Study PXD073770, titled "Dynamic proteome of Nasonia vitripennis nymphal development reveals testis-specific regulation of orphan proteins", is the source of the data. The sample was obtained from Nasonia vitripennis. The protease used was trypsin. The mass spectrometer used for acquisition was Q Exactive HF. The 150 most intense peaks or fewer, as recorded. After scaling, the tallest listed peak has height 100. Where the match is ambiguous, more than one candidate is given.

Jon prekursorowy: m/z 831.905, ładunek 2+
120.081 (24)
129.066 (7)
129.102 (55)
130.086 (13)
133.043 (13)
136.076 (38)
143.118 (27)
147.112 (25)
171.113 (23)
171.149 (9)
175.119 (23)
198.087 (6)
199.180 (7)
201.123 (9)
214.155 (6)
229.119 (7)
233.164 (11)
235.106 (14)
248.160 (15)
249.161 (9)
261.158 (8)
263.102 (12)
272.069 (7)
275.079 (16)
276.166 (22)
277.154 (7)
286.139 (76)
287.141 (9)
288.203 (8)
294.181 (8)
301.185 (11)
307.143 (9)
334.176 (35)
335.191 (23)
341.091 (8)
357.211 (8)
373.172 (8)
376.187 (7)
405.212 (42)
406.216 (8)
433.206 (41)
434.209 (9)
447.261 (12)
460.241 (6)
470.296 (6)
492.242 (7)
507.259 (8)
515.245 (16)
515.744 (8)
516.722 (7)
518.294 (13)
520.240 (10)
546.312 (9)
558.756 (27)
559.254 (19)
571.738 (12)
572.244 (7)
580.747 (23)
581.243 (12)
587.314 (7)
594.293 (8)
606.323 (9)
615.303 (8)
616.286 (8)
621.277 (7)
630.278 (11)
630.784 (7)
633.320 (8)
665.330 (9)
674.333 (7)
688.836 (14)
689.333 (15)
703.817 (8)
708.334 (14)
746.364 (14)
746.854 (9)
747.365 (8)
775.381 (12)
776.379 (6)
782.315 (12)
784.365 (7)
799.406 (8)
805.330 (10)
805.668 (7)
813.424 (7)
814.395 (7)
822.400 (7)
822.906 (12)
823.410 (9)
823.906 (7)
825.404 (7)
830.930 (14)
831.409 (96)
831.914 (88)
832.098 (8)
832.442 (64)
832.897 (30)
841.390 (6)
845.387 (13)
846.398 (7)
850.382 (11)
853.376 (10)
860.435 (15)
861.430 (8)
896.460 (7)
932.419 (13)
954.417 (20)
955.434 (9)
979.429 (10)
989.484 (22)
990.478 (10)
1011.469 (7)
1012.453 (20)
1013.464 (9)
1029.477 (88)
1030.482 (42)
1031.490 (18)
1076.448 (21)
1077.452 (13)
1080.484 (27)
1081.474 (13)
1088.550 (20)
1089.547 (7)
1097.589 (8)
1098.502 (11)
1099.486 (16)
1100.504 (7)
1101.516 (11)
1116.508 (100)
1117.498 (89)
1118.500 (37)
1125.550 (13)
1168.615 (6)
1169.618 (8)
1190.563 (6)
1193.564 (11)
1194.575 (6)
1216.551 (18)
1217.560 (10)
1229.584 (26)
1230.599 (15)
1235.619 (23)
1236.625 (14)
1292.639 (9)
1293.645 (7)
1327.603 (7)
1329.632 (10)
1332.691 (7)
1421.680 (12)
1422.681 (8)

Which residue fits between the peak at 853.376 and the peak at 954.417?
A difference of 101.041 is observed; it matches threonine (T), residue mass 101.048.

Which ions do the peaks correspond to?
y1 at 147.112 | y7 at 853.376 | y8 at 954.417 | y9 at 1117.498 | y10 at 1216.551 | y11 at 1329.632 | y11²⁺ at 665.330 | y12²⁺ at 746.854 | b2 at 171.113 | b3 at 334.176 | b4 at 447.261 | y1-H2O at 129.102 | y1-NH3 at 130.086 | y9-H2O at 1099.486 | a2 at 143.118 | p-H2O²⁺ at 822.906 | internal EDK at 373.172 | immonium C(cam) at 133.043 | immonium Y at 136.076 | p-H2O²⁺ isotope at 823.410 | p-H2O²⁺ 2nd isotope at 823.906 | y9 isotope at 1118.500 | y10 isotope at 1217.560

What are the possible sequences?
GLYLVYTSC(cam)SEDKK
ID confidence: good
Probably mixed in: GLDFISPSHNC(cam)VSTK/2 at m/z 831.40, with y2 at 248.160 | b3 at 286.139 | y3 at 335.191 | b4 at 433.206 | y5 at 594.293 | b6 at 633.320 | y6 at 708.334 | y8 at 932.419 | y9 at 1029.477 | y10 at 1116.508 | b12 at 1327.603